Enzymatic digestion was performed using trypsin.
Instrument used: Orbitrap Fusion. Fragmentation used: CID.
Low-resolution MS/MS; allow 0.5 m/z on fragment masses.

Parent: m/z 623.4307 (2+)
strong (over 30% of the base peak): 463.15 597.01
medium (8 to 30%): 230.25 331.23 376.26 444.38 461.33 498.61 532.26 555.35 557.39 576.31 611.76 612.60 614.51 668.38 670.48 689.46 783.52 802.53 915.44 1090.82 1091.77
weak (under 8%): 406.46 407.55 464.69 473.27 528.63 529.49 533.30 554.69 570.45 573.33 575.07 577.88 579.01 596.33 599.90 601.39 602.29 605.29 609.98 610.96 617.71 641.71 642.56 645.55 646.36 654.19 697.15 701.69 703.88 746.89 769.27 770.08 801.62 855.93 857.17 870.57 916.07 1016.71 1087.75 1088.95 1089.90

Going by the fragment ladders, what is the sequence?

Precursor m/z = 623.4307, charge = 2+, neutral mass = 1244.847 Da.

From the C-terminus, the y series, with water plus one proton (19.018) as its origin:
y1 376.26: +357.24 = K(+229.16)
y2 463.15: +86.89 = S
y3 576.31: +113.16 = L/I
y4 689.46: +113.15 = L/I
y5 802.53: +113.07 = L/I
From the end of the y ladder to the whole peptide (MH+): 443.32 = a gap that fits D + V, or L/I + T, after taking off the terminal +229.16 (order open)

With a proton (1.007) as the starting point, the b ladder from the N-terminus reads:
b1 331.23: +330.22 = T with the terminal +229.16
b2 444.38: +113.15 = L/I
b3 557.39: +113.01 = L/I
b4 670.48: +113.09 = L/I
b5 783.52: +113.04 = L/I
b6 870.57: +87.05 = S
Gap between the last b ion and the whole peptide (MH+, less water): 357.27 = K(+229.16)

The sequence assigned to this spectrum is (+229.16)-TLLILSK(+229.16), and its computed mass is 1244.847 Da. The steps do not tell L from I, so the letters chosen there are not shown by the ladders.

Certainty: 99%
Explained peaks: 331.23 (b1), 376.26 (y1), 444.38 (b2), 463.15 (y2), 529.49 (a3), 557.39 (b3), 576.31 (y3), 614.51 (prec-H2O++), 670.48 (b4), 689.46 (y4), 783.52 (b5), 802.53 (y5), 870.57 (b6)